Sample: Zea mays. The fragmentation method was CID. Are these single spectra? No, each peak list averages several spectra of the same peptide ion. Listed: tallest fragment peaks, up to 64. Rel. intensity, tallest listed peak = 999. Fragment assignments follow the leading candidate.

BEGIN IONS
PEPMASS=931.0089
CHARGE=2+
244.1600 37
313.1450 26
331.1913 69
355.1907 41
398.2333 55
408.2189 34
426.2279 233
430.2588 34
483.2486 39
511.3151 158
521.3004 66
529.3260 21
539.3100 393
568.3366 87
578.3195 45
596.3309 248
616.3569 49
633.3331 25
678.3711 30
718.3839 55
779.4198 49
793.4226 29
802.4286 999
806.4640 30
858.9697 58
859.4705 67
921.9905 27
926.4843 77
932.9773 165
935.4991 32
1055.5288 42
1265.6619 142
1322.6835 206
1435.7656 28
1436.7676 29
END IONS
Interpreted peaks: 244.1600 -> y2, 331.1913 -> y3, 430.2588 -> y4, 529.3260 -> y5, 616.3569 -> y6, 779.4198 -> y7, 926.4843 -> y8, 1055.5288 -> y9, 1265.6619 -> y11, 633.3331 -> y11 2+, 1322.6835 -> y12, 1435.7656 -> y13, 718.3839 -> y13 2+, 802.4286 -> y15 2+, 858.9697 -> y16 2+, 355.1907 -> b4, 426.2279 -> b5, 539.3100 -> b6, 596.3309 -> b7, 806.4640 -> b9, 935.4991 -> b10, 511.3151 -> y5-H2O, 793.4226 -> y15-H2O 2+, 408.2189 -> b5-H2O, 521.3004 -> b6-H2O, 578.3195 -> b7-H2O, 398.2333 -> a5, 568.3366 -> a7, 921.9905 -> precursor-H2O 2+, 859.4705 -> y16 2+ 13C, 1436.7676 -> y13 13C
Top hit: SGLPALGPLEFYSVVSPK (0.99)
Modified residues: none; Calculated mass: 1860.0033 Da; Explained intensity: 93%; Bonds covered: 14 of 17